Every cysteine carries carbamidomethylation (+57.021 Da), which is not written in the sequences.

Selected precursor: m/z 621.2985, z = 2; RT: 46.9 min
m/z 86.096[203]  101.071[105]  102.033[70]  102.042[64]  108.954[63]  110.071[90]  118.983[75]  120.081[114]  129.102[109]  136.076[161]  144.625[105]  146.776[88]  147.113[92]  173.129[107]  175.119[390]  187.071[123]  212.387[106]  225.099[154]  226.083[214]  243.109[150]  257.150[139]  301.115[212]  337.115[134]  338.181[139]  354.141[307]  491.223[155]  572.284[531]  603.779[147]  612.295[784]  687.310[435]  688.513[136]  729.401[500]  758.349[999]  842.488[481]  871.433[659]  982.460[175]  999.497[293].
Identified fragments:
* 758.349 = y(6)
* 612.295 = parent-H2O²⁺
* 871.433 = y(7)
* 572.284 = y(4)
* 687.310 = y(5)
* 175.119 = y(1)
* 354.141 = b(3)-NH3
* 999.497 = y(8)
* 226.083 = b(2)-NH3
* 86.096 = L/I immonium
* 982.460 = y(8)-NH3
* 136.076 = Y immonium
* 225.099 = b(2)-H2O
* 243.109 = b(2)
* 338.181 = y(2)
* 187.071 = internal AD
* 120.081 = F immonium
* 101.071 = a(1)
Candidate sequences: {"QNQLADSFYR": "99%"}
Theoretical neutral mass: 1240.5836 Da
Intensity explained: 67%
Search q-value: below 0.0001
From protein: Proteophosphoglycan PPG1 (PPG1, A0A125YQC7)
Taxon: Toxoplasma gondii
Precursor neutral mass: 1240.582 Da

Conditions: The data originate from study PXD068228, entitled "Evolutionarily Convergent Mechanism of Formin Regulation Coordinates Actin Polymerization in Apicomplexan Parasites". Sample source (organism): Toxoplasma gondii ME49. Sample conditions: strain: ME49; extract: in-gel tryptic digest. Protein cleavage by trypsin. Spectrometer: Orbitrap Eclipse.